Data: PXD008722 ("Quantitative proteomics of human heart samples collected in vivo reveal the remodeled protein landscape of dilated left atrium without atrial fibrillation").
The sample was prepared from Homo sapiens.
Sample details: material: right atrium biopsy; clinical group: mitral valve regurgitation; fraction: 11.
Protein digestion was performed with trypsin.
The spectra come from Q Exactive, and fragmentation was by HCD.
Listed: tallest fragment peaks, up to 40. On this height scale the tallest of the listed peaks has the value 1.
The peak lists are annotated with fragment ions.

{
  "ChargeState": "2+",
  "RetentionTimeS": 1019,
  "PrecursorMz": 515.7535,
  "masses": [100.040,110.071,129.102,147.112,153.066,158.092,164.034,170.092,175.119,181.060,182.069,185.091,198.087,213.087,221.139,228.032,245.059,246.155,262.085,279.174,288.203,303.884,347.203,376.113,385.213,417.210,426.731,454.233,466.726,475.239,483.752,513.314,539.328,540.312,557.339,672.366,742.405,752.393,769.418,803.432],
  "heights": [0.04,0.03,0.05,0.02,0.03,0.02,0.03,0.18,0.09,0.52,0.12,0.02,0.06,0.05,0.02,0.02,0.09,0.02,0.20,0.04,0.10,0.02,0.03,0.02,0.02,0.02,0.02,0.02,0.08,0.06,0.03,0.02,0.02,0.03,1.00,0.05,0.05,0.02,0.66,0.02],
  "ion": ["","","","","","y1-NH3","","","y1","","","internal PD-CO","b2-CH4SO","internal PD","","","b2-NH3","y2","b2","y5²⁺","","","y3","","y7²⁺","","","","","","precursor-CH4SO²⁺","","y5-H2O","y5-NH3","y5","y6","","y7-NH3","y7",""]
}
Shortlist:
#1 NM[Oxidation]PDPITAR 99%
Modified residues: oxidation on M2
Molecular formula: C42H71N13O15S
Calculated mass: 1029.4913 Da
Precursor error: +1.1 ppm
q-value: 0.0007
From protein: Serine hydrolase RBBP9 (RBBP9, O75884)
Location: 43-51
Taxon: Homo sapiens
Neutral mass: 1029.492 Da